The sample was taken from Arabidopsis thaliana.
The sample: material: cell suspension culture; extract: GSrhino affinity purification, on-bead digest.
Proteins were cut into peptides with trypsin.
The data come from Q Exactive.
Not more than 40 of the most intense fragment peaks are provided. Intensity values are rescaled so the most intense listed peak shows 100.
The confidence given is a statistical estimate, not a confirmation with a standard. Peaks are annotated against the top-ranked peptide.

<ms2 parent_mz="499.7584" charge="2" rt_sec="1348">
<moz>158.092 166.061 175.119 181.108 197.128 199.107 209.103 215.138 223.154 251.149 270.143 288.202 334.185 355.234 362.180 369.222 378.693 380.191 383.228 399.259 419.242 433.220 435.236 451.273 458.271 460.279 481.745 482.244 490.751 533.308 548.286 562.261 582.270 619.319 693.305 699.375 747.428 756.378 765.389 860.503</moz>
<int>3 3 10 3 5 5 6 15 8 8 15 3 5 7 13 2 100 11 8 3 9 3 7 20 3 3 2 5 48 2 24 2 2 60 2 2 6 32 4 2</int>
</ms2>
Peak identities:
175.119 y1
288.202 y2
419.242 y3
548.286 y4
619.319 y5
756.378 y6
378.693 y6 2+
435.236 y7 2+
380.191 b3
158.092 y1-NH3
362.180 b3-H2O
433.220 b4-H2O
562.261 b5-H2O
693.305 b6-H2O
215.138 a2
490.751 p-H2O 2+
181.108 internal HA-CO
209.103 internal HA
223.154 internal IH-CO
251.149 internal IH
Interpretation: EIHAEMLR 0.99
Chemical formula: C42H71N13O13S
Mass error: +0.7 ppm
Bonds covered: 7 of 7
Measured neutral mass: 997.502 Da
Residues the ladder does not order: none